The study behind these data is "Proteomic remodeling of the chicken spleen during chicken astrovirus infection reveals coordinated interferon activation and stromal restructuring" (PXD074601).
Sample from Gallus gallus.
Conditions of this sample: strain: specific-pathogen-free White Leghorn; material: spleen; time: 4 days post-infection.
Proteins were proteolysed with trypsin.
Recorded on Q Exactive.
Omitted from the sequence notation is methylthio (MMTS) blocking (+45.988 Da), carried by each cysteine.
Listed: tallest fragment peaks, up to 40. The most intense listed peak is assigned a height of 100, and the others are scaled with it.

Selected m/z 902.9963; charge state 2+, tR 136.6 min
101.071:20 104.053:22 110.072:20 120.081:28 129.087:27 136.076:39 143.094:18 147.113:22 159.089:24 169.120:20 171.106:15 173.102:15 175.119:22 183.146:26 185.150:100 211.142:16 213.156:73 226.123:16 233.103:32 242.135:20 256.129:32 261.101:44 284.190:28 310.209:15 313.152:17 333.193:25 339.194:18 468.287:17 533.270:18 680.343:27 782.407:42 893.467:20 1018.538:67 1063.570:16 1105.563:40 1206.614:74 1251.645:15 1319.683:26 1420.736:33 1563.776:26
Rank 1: IVATTLTSPQLFAEWK - 99%
Chemical formula: C85H133N19O24 | Precursor error: +0.5 ppm | Intensity explained: 44% | Cleavages seen: 10 of 15 | From protein: Aspartate aminotransferase, cytoplasmic (GOT1, P00504) | Organism: Gallus gallus | Order not shown by the fragments: I1-V2, A3-T4, P9-L11, A13-E14
Ions assigned: y1 +K (147.113), y2 +W (333.193), y4 +AE (533.270), y5 +F (680.343), y8 +PQL (1018.538), y9 +S (1105.563), y10 +T (1206.614), y11 +L (1319.683), y12 +T (1420.736), b2 +IV (213.156), b5-H2O (468.287), SPQ internal (313.152), Imm-Q (101.071), Imm-F (120.081), Imm-W (159.089)